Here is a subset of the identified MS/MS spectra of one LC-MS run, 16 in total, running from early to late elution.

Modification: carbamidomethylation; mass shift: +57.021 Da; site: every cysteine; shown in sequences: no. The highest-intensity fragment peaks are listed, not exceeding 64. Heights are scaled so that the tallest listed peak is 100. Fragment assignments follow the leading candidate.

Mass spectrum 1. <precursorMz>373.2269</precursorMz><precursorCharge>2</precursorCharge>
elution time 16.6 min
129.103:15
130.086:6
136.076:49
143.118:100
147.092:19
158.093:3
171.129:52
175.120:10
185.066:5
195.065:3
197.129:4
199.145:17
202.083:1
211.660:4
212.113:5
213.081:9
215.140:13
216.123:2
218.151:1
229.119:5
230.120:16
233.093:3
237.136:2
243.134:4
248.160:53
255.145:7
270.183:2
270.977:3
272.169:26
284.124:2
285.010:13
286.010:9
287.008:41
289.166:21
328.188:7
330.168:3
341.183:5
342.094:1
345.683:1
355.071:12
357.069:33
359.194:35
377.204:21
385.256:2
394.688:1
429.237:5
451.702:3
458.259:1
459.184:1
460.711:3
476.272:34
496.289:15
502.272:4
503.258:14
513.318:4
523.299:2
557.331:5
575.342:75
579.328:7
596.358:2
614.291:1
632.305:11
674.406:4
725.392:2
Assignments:
129.103,y1-H2O
130.086,y1-NH3
143.118,a2
199.145,VV internal
229.119,VE internal
248.160,y2
270.183,b3
328.188,VVE internal
330.168,VET internal
359.194,y3-H2O
377.204,y3
429.237,VVET internal
458.259,y4-H2O
476.272,y4
557.331,y5-H2O
575.342,y5
674.406,y6
Proposed sequence: AVVVETK
Est. probability: 0.99
Protein's organism: Brucella abortus | Observed mass: 744.439 Da | Order taken from the database: T6-K7

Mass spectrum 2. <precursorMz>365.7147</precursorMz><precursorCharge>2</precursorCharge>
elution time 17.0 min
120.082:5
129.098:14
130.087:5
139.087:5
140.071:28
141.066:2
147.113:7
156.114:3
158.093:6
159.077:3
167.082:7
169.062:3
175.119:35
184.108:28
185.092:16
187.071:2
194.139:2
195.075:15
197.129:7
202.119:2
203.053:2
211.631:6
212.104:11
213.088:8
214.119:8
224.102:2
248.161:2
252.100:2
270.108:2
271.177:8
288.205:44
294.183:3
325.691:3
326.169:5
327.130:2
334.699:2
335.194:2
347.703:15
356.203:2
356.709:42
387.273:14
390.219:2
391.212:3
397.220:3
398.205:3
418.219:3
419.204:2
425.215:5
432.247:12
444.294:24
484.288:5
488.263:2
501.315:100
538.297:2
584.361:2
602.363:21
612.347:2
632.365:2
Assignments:
141.066,TG-H2O internal
158.093,y1-NH3
159.077,TG internal
175.119,y1
202.119,a2
212.104,b2-H2O
213.088,b2-NH3
214.119,GGV internal
270.108,b3-NH3
271.177,y2-NH3
288.205,y2
327.130,b4-NH3
356.709,p-H2O++
387.273,y3
425.215,b5-H2O
444.294,y4
484.288,y5-NH3
501.315,y5
538.297,b6-H2O
602.363,y6
Proposed sequence: QTGGVLR
Est. probability: 0.99
Protein's organism: Brucella abortus | Observed mass: 729.415 Da | Order taken from the database: none

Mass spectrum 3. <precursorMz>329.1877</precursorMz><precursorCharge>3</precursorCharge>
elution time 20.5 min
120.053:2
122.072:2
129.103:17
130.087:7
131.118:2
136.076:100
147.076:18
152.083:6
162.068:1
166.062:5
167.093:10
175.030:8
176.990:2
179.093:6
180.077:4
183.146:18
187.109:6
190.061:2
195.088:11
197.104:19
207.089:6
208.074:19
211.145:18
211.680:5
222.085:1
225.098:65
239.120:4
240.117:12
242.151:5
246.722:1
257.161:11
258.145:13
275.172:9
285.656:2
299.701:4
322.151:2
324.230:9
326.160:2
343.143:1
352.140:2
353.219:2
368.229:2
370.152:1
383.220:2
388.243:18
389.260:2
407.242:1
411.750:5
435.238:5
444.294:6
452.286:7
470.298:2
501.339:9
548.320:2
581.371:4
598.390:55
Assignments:
129.103,y1-H2O
130.087,y1-NH3
136.076,imm. Y
257.161,y2-H2O
258.145,y2-NH3
275.172,y2
299.701,y5++
322.151,SHP internal
324.230,PLL internal
368.229,y6++
370.152,b3-H2O
411.750,y7++
435.238,SHPL internal
452.286,PLLQ internal
501.339,y4
581.371,y5-NH3
598.390,y5
Proposed sequence: YSHPLLQK
Est. probability: 0.99
Protein's organism: Brucella abortus | Observed mass: 984.541 Da | Order taken from the database: Q7-K8

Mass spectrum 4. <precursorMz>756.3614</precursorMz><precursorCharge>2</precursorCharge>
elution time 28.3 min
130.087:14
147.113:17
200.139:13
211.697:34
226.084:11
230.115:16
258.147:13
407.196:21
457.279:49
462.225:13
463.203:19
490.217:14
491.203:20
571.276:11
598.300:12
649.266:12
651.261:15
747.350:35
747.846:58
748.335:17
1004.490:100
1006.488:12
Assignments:
130.087,y1-NH3
147.113,y1
226.084,b2-NH3
258.147,y2-H2O
407.196,y3
490.217,b4-H2O
491.203,b4-NH3
571.276,y9++
598.300,PLQCV internal
649.266,y5-NH3
747.350,p-H2O++
747.846,p-NH3++
1004.490,y8
Proposed sequence: QNQHPLQCVMEK
Est. probability: 0.90
Protein's organism: Brucella abortus | Observed mass: 1510.708 Da | Order taken from the database: Q1-Q3, P5-V9, M10-E11

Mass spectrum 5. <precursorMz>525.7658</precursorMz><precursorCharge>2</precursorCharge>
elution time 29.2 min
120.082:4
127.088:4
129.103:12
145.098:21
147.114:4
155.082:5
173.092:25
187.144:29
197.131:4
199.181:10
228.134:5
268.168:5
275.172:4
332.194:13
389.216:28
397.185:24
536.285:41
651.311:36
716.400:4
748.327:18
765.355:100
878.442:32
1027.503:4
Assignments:
120.082,imm. F
129.103,y1-H2O
145.098,a2
147.114,y1
155.082,b2-H2O
173.092,b2
228.134,IN internal
268.168,b3-H2O
275.172,y3
332.194,y4
389.216,y5
536.285,y6
651.311,y7
748.327,y8-NH3
765.355,y8
878.442,y9
Proposed sequence: ATINDFGGGAK
Est. probability: 0.99
Protein's organism: Brucella abortus | Observed mass: 1049.517 Da | Order taken from the database: A1-T2, G9-A10

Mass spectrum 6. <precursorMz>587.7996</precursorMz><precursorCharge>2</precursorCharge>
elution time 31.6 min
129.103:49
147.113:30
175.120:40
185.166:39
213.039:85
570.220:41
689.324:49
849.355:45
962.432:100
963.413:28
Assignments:
175.120,y1
185.166,a2
689.324,y7
849.355,y8
962.432,y9
Proposed sequence: VLLCEAGGEAR
Est. probability: 0.90
Protein's organism: Brucella abortus | Observed mass: 1173.585 Da | Order taken from the database: V1-L2, E5-A10

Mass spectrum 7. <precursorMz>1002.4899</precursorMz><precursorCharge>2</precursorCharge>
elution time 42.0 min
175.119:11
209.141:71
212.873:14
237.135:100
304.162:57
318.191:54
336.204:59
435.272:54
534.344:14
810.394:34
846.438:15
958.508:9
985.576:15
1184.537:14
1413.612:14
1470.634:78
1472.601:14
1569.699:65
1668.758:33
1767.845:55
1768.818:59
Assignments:
175.119,y1
209.141,a2
237.135,b2
318.191,b3-H2O
336.204,b3
435.272,b4
534.344,b5
810.394,y7
1184.537,y11
1413.612,y14
1470.634,y15
1569.699,y16
1668.758,y17
1767.845,y18
Proposed sequence: HVVVVGGGDTASDCVGTAFR
Est. probability: 0.90
Protein's organism: Brucella abortus | Observed mass: 2002.965 Da | Order taken from the database: H1-V2, G7-D9, T10-D13, C14-F19

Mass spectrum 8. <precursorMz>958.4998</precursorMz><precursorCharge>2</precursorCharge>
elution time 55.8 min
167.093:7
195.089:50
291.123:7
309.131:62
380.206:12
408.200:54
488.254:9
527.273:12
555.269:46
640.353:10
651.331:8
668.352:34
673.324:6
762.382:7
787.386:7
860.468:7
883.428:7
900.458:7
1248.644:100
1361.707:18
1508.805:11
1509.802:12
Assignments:
167.093,a2
195.089,b2
291.123,b3-H2O
309.131,b3
380.206,a4
408.200,b4
488.254,PYQV internal
527.273,a5
555.269,b5
651.331,b6-NH3
668.352,b6
860.468,y8
1248.644,y11
1508.805,y13
1509.802,y13 isotope
Proposed sequence: GHNVFIPYQVNANLMAK
Est. probability: 0.90
Protein's organism: Brucella abortus | Observed mass: 1914.985 Da | Order taken from the database: G1-H2, P7-Q9, V10-K17

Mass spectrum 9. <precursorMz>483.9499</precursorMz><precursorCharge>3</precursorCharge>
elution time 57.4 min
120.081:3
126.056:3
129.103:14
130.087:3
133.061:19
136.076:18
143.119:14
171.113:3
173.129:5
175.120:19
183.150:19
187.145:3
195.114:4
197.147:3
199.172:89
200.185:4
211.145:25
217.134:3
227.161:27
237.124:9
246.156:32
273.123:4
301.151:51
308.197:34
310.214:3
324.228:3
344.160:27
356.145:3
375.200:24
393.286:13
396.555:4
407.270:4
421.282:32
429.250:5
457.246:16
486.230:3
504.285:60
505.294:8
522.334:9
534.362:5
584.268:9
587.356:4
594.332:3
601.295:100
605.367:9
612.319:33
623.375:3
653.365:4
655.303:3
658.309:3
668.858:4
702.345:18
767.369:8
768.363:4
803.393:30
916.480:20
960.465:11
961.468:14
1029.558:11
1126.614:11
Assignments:
175.120,y1
246.156,y2
301.151,y5++
308.197,LPP internal
324.228,b3
356.145,PEE internal
375.200,y3
393.286,a4
421.282,b4
486.230,y4-H2O
522.334,PPLIT internal
534.362,b5
584.268,y5-NH3
601.295,y5
623.375,PPLITT internal
702.345,y6
803.393,y7
916.480,y8
1029.558,y9
1126.614,y10
Proposed sequence: LLPPLITTPEEAR
Est. probability: 0.98
Protein's organism: Brucella abortus | Observed mass: 1448.828 Da | Order taken from the database: L1-P3, P9-E10

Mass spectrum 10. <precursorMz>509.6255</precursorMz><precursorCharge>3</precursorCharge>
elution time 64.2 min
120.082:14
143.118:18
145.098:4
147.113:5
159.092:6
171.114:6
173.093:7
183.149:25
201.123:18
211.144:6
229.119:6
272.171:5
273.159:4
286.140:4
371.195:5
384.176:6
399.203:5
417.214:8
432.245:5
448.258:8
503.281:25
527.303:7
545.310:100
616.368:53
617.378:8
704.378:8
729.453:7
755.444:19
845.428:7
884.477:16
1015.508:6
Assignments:
120.082,imm. F
147.113,y1
273.159,y5++
399.203,PPGF internal
448.258,y4
545.310,y5
755.444,y7
Proposed sequence: TQSLTAGLPIPPGFK
Est. probability: 0.90
Protein's organism: Brucella abortus | Observed mass: 1525.855 Da | Order taken from the database: T1-L8, P9-I10, P12-F14

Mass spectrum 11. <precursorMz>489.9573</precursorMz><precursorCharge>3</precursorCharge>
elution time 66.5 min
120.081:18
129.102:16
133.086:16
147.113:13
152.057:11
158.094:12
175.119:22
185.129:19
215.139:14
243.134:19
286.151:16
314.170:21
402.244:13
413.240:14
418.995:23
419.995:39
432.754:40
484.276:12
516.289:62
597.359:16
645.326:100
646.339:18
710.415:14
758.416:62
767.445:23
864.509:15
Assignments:
158.094,y1-NH3
175.119,y1
185.129,AL internal
215.139,LE-CO internal
243.134,LE internal
286.151,y2-NH3
314.170,y5-H2O++
402.244,y3
413.240,b4
484.276,p-NH3+++
516.289,y4
597.359,b6
645.326,y5
758.416,y6
Proposed sequence: VALEIAIIENVQR
Est. probability: 0.99
Protein's organism: Brucella abortus | Observed mass: 1466.850 Da | Order taken from the database: V1-E4, I5-A6, V11-Q12

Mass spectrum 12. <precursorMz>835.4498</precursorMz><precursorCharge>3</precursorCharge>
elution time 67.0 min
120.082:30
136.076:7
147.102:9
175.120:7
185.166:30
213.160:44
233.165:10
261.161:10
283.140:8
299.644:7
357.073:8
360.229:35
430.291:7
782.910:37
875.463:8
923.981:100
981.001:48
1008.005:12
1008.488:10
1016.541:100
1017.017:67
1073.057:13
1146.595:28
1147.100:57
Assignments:
120.082,imm. F
136.076,imm. Y
175.120,y1
185.166,a2
213.160,b2
233.165,FI-CO internal
261.161,FI internal
283.140,ANP internal
360.229,b3
430.291,y3
782.910,y13++
875.463,y15++
923.981,y16++
981.001,y17++
1008.005,y18-NH3++
1073.057,y19++
1146.595,y20++
1147.100,y20++ isotope
Proposed sequence: IVFIANPANPTGTYLPFEEVRR
Est. probability: 0.90
Protein's organism: Brucella abortus | Observed mass: 2503.328 Da | Order taken from the database: I1-V2, I4-A5, A8-N9, P10-E19, V20-R21

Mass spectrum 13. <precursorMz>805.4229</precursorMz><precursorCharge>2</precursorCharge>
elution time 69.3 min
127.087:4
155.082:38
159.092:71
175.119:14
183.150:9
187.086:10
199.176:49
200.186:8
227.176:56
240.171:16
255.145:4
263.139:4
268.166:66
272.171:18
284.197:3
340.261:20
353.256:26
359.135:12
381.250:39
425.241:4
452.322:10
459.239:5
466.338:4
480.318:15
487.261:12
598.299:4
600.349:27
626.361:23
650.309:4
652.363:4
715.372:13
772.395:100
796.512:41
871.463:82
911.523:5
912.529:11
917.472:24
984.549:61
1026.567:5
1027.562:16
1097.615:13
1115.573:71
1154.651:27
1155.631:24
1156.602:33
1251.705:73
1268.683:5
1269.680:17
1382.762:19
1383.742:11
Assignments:
127.087,PG-CO internal
155.082,PG internal
159.092,imm. W
175.119,y1
227.176,LL internal
255.145,y2-NH3
268.166,PGL internal
272.171,y2
284.197,GLL internal
359.135,b3
381.250,PGLL internal
480.318,PGLLV internal
487.261,y4
600.349,y5
626.361,y12++
715.372,y6
772.395,y7
871.463,y8
984.549,y9
1154.651,y11
1251.705,y12
Proposed sequence: DGWPGLLVGDISQPR
Est. probability: 0.99
Protein's organism: Brucella abortus | Observed mass: 1608.831 Da | Order taken from the database: D1-W3, G5-L6, S12-Q13

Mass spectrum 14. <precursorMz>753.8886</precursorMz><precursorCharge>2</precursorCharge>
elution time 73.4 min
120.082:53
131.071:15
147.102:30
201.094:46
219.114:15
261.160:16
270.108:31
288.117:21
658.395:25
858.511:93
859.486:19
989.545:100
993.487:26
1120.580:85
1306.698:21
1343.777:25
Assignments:
270.108,b3-H2O
288.117,b3
658.395,y5
858.511,y7
989.545,y8
1120.580,y9
1306.698,y11
Proposed sequence: AESVMMTVLEQIR
Est. probability: 0.99
Protein's organism: Brucella abortus | Observed mass: 1505.763 Da | Order taken from the database: A1-E2, T7-V8, L9-R13

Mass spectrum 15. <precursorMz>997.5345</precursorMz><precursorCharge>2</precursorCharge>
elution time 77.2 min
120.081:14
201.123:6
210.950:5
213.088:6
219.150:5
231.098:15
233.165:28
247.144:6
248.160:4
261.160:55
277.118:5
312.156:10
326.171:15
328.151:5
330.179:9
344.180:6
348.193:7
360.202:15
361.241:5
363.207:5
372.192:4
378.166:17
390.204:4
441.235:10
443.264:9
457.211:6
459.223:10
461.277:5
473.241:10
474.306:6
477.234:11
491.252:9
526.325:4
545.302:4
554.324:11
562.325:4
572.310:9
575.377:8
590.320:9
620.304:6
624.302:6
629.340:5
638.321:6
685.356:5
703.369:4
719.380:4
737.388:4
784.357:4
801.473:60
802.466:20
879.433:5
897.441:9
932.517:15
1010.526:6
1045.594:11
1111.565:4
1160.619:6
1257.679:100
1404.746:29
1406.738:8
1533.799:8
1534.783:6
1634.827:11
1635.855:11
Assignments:
120.081,imm. F
201.123,VT internal
213.088,PD internal
219.150,FV-CO internal
231.098,TE internal
233.165,a2
247.144,FV internal
248.160,y2
261.160,b2
277.118,EF internal
326.171,PDL internal
328.151,PET internal
330.179,FVT-H2O internal
344.180,ETL internal
348.193,FVT internal
361.241,y3
378.166,TEF internal
441.235,PETL internal
443.264,b4-H2O
457.211,PDLM internal
461.277,b4
473.241,FPDL internal
477.234,FVTE internal
562.325,a5
572.310,b5-H2O
575.377,y5
590.320,b5
629.340,y11++
719.380,b6-H2O
737.388,b6
801.473,y7
932.517,y8
1045.594,y9
1160.619,y10
1257.679,y11
1404.746,y12
1533.799,y13
1634.827,y14
Proposed sequence: IFVTEFPDLMPETLITK
Est. probability: 0.99
Protein's organism: Brucella abortus | Observed mass: 1993.054 Da | Order taken from the database: I1-F2, P11-E12, T13-L14, T16-K17

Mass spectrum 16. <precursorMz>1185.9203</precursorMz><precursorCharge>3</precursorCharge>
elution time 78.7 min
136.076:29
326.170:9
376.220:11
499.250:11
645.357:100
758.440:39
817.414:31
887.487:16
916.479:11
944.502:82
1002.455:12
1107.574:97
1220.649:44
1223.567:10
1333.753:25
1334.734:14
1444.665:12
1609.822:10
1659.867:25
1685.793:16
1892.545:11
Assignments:
136.076,imm. Y
326.170,PID internal
376.220,y3
499.250,PTATQ internal
645.357,y6
758.440,y7
887.487,y8
944.502,y9
1107.574,y10
1220.649,y11
1333.753,y12
1685.793,b15
Proposed sequence: GYPIDQLAEHGDFLETCYLLLYGELPTATQK
Est. probability: 0.90
Protein's organism: Brucella abortus | Observed mass: 3554.739 Da | Order taken from the database: G1-E15, T16-L19, P26-A28, T29-K31

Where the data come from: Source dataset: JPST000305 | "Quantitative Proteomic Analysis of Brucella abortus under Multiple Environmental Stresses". The sample analysed here came from Brucella abortus. Conditions of this sample: strain: 104-M; material: cells. Protein digestion was performed with trypsin. The spectra were recorded on Q Exactive.